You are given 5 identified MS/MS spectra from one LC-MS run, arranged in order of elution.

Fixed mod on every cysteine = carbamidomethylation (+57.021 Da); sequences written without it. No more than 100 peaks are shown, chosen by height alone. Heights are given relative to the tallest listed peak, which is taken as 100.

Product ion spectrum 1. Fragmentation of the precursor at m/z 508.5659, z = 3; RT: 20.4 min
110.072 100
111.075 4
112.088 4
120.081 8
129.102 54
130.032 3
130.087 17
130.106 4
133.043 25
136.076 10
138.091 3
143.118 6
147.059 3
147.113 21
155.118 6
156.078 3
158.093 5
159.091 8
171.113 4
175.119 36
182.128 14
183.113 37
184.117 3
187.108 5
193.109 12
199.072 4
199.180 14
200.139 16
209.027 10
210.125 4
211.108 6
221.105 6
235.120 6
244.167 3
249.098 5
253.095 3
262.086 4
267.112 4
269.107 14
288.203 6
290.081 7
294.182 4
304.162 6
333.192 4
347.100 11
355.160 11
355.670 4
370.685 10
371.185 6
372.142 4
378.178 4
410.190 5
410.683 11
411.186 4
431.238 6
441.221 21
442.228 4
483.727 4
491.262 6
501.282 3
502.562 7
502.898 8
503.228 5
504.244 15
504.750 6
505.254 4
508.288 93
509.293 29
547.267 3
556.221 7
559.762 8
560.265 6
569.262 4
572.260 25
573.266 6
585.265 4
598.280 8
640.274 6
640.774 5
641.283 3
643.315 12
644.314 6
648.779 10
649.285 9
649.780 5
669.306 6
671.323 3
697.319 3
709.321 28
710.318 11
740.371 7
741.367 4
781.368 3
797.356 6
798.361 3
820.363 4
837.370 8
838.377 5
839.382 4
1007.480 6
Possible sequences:
* QVCEGLQHMHER	99%
Identified fragments: 110.072 [Imm-H] | 111.075 [Imm-H 13C] | 112.088 [Imm-R-NH3] | 133.043 [Imm-C(cam)] | 143.118 [internal GL-CO] | 158.093 [y1-NH3] | 171.113 [internal GL] | 175.119 [y1] | 200.139 [a2] | 210.125 [b2-H2O] | 211.108 [b2-NH3] | 262.086 [internal CE-CO] | 269.107 [internal HM] | 290.081 [internal CE] | 304.162 [y2] | 347.100 [internal CEG] | 355.160 [y5^2] | 410.190 [y6-H2O^2] | 410.683 [y6-NH3^2] | 411.186 [y6-NH3^2 13C] | 441.221 [y3] | 442.228 [y3 13C] | 502.562 [parent-H2O^3] | 502.898 [parent-NH3^3] | 503.228 [parent-NH3^3 13C] | 504.244 [y8^2] | 504.750 [y8^2 13C] | 505.254 [y8^2 13C2] | 556.221 [b5-H2O] | 559.762 [y9-H2O^2] | 560.265 [y9-H2O^2 13C] | 572.260 [y4] | 573.266 [y4 13C] | 640.274 [y10-NH3^2] | 640.774 [y10-NH3^2 13C] | 648.779 [y10^2] | 649.285 [y10^2 13C] | 669.306 [b6-H2O] | 709.321 [y5] | 710.318 [y5 13C] | 797.356 [b7-H2O] | 798.361 [b7-H2O 13C] | 820.363 [y6-NH3] | 837.370 [y6] | 838.377 [y6 13C] | 839.382 [y6 13C2] | 1007.480 [y8]

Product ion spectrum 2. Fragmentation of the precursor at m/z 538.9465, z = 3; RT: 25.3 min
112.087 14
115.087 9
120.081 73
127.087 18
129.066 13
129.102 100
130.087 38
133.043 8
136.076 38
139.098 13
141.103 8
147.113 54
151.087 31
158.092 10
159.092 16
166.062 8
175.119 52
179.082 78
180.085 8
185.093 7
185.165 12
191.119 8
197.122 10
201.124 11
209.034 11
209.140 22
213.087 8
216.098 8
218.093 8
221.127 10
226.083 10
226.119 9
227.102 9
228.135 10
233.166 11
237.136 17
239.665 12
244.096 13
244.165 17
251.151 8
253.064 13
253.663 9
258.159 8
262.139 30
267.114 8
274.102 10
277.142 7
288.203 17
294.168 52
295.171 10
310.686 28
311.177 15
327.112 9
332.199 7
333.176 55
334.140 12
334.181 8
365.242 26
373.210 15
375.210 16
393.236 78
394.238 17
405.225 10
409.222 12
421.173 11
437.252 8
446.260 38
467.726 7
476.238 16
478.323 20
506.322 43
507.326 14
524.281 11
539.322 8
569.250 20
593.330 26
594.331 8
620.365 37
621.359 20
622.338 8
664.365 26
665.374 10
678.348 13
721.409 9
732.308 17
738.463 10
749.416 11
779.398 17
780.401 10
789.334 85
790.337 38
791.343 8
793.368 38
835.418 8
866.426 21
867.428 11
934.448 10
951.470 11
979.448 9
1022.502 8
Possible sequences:
* RHVLNESDAFIADK	99%
Identified fragments: 112.087 [Imm-R-NH3] | 120.081 [Imm-F] | 129.102 [y1-H2O] | 130.087 [y1-NH3] | 147.113 [y1] | 197.122 [b3^2] | 253.663 [b4^2] | 262.139 [y2] | 274.102 [internal SDA] | 277.142 [b2-NH3] | 294.168 [b2] | 295.171 [b2 13C] | 310.686 [b5^2] | 332.199 [internal AFI] | 333.176 [y3] | 334.140 [internal DAF] | 334.181 [y3 13C] | 365.242 [a3] | 375.210 [b6^2] | 393.236 [b3] | 394.238 [b3 13C] | 421.173 [internal SDAF] | 446.260 [y4] | 467.726 [b8-NH3^2] | 476.238 [b8^2] | 478.323 [a4] | 506.322 [b4] | 507.326 [b4 13C] | 593.330 [y5] | 594.331 [y5 13C] | 620.365 [b5] | 664.365 [y6] | 665.374 [y6 13C] | 721.409 [a6] | 749.416 [b6] | 779.398 [y7] | 780.401 [y7 13C] | 866.426 [y8] | 867.428 [y8 13C] | 934.448 [b8-NH3] | 951.470 [b8] | 1022.502 [b9]

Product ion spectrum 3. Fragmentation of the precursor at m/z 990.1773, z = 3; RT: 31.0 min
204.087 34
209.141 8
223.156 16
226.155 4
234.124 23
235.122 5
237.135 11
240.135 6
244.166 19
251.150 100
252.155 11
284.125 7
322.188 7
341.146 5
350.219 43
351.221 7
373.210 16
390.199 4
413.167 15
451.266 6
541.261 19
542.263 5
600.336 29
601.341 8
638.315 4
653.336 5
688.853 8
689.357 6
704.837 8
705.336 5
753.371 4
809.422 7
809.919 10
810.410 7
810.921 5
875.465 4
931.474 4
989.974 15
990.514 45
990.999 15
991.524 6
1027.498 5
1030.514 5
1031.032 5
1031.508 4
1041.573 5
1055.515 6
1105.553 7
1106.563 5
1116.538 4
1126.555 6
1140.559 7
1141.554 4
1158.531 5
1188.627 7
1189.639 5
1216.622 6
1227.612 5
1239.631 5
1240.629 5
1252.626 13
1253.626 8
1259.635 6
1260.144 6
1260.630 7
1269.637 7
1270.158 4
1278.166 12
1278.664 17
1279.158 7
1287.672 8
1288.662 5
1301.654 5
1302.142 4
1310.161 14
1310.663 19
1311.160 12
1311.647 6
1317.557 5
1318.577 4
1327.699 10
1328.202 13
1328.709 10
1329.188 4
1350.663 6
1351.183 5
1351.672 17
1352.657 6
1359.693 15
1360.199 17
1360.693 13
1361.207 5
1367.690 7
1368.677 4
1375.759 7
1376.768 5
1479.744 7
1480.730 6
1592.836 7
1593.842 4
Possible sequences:
* LHVTSSLNNTTHAIQVFTEM(+15.99)KPENIK	99%
Identified fragments: 209.141 [internal HV-CO] | 223.156 [a2] | 226.155 [internal KP] | 237.135 [internal HV] | 251.150 [b2] | 252.155 [b2 13C] | 322.188 [internal HAI] | 341.146 [internal PEN] | 350.219 [b3] | 351.221 [b3 13C] | 451.266 [b4] | 600.336 [y5] | 601.341 [y5 13C] | 653.336 [b12^2] | 688.853 [b13^2] | 689.357 [b13^2 13C] | 809.422 [b15^2] | 809.919 [b15^2 13C] | 875.465 [y7] | 1105.553 [y9] | 1106.563 [y9 13C] | 1188.627 [y10-CH4SO] | 1189.639 [y10-CH4SO 13C] | 1252.626 [y10] | 1253.626 [y10 13C] | 1259.635 [y22^2] | 1260.144 [y22^2 13C] | 1278.166 [y23-CH4SO^2] | 1278.664 [y23-CH4SO^2 13C] | 1279.158 [y23-CH4SO^2 13C2] | 1301.654 [y23-NH3^2] | 1310.161 [y23^2] | 1310.663 [y23^2 13C] | 1311.160 [y23^2 13C2] | 1327.699 [y24-CH4SO^2] | 1328.202 [y24-CH4SO^2 13C] | 1328.709 [y24-CH4SO^2 13C2] | 1351.183 [y24-NH3^2] | 1359.693 [y24^2] | 1360.199 [y24^2 13C] | 1360.693 [y24^2 13C2] | 1361.207 [y24^2 13C3] | 1479.744 [y12] | 1592.836 [y13] | 1593.842 [y13 13C]

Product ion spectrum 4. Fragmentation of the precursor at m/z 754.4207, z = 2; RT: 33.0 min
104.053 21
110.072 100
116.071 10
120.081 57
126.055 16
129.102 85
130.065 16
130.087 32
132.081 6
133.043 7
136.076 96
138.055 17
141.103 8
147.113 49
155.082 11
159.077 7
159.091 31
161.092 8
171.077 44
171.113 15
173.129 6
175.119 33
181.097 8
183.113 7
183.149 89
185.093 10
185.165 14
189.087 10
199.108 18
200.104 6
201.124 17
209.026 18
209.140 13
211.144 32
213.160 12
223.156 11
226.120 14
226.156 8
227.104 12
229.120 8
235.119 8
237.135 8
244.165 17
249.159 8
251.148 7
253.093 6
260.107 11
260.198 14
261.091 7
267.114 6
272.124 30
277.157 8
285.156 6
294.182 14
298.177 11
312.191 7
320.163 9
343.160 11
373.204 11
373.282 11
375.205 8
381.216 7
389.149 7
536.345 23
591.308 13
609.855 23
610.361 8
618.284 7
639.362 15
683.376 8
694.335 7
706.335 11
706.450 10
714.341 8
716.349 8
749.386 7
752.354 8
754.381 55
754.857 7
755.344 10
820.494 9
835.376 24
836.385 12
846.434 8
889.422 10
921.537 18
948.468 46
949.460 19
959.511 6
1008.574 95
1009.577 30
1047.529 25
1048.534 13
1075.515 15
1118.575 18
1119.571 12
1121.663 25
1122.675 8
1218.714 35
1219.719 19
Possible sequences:
* STTPISTNGIYLIK	99%
Identified fragments: 129.102 [y1-H2O] | 130.087 [y1-NH3] | 136.076 [Imm-Y] | 147.113 [y1] | 161.092 [a2] | 171.077 [b2-H2O] | 189.087 [b2] | 260.198 [y2] | 272.124 [b3-H2O] | 285.156 [internal NGI] | 294.182 [internal TPI-H2O] | 298.177 [internal PIS] | 312.191 [internal TPI] | 373.282 [y3] | 536.345 [y4] | 609.855 [y11^2] | 610.361 [y11^2 13C] | 706.450 [y6] | 820.494 [y7] | 921.537 [y8] | 1008.574 [y9] | 1009.577 [y9 13C] | 1121.663 [y10] | 1122.675 [y10 13C] | 1218.714 [y11] | 1219.719 [y11 13C]

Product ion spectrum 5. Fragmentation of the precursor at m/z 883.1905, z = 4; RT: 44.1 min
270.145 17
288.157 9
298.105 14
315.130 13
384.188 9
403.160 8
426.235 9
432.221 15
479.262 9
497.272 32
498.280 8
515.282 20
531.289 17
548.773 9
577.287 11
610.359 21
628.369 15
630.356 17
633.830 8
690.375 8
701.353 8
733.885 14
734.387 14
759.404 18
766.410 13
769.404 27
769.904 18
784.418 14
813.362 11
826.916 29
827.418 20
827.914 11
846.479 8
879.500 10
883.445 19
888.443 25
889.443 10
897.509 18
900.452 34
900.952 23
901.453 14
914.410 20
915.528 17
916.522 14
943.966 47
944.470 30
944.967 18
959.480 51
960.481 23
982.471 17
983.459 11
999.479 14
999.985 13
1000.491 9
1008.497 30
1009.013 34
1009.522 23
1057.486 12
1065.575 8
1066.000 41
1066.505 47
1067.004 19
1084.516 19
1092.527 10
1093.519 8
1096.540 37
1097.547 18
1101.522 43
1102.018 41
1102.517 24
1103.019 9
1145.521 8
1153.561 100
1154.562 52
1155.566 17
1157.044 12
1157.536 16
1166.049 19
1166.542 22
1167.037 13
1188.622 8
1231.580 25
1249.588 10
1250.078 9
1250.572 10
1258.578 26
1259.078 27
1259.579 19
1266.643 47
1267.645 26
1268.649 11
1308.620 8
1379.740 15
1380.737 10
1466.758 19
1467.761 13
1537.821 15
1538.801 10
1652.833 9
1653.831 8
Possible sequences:
* ATGATLISSLVGQEADESFDASLLGHAEEVVQER	99%
Identified fragments: 270.145 [internal ISS-H2O] | 288.157 [internal ISS] | 315.130 [internal GQE] | 384.188 [b5-H2O] | 432.221 [y3] | 497.272 [b6-H2O] | 498.280 [b6-H2O 13C] | 515.282 [b6] | 531.289 [y4] | 548.773 [y9^2] | 577.287 [y10^2] | 610.359 [b7-H2O] | 628.369 [b7] | 630.356 [y5] | 633.830 [y11^2] | 690.375 [y12^2] | 733.885 [y13^2] | 734.387 [y13^2 13C] | 759.404 [y6] | 769.404 [y14^2] | 769.904 [y14^2 13C] | 784.418 [b9-H2O] | 826.916 [y15^2] | 827.418 [y15^2 13C] | 827.914 [y15^2 13C2] | 888.443 [y7] | 889.443 [y7 13C] | 897.509 [b10-H2O] | 900.452 [y16^2] | 900.952 [y16^2 13C] | 901.453 [y16^2 13C2] | 915.528 [b10] | 943.966 [y17^2] | 944.470 [y17^2 13C] | 944.967 [y17^2 13C2] | 959.480 [y8] | 960.481 [y8 13C] | 999.479 [y18-H2O^2] | 999.985 [y18-H2O^2 13C] | 1000.491 [y18-H2O^2 13C2] | 1008.497 [y18^2] | 1057.486 [y19-NH3^2] | 1066.000 [y19^2] | 1066.505 [y19^2 13C] | 1067.004 [y19^2 13C2] | 1092.527 [y20-H2O^2] | 1096.540 [y9] | 1097.547 [y9 13C] | 1101.522 [y20^2] | 1102.018 [y20^2 13C] | 1102.517 [y20^2 13C2] | 1103.019 [y20^2 13C3] | 1153.561 [y10] | 1154.562 [y10 13C] | 1155.566 [y10 13C2] | 1157.044 [y21-H2O^2] | 1157.536 [y21-H2O^2 13C] | 1166.049 [y21^2] | 1166.542 [y21^2 13C] | 1167.037 [y21^2 13C2] | 1249.588 [y23-H2O^2] | 1258.578 [y23^2] | 1259.078 [y23^2 13C] | 1259.579 [y23^2 13C2] | 1266.643 [y11] | 1267.645 [y11 13C] | 1268.649 [y11 13C2] | 1379.740 [y12] | 1380.737 [y12 13C] | 1466.758 [y13] | 1467.761 [y13 13C] | 1537.821 [y14] | 1652.833 [y15] | 1653.831 [y15 13C]

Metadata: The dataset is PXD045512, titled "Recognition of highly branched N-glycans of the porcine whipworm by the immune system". Derived from Trichuris suis. Digestion was done with trypsin. Which instrument? Q Exactive.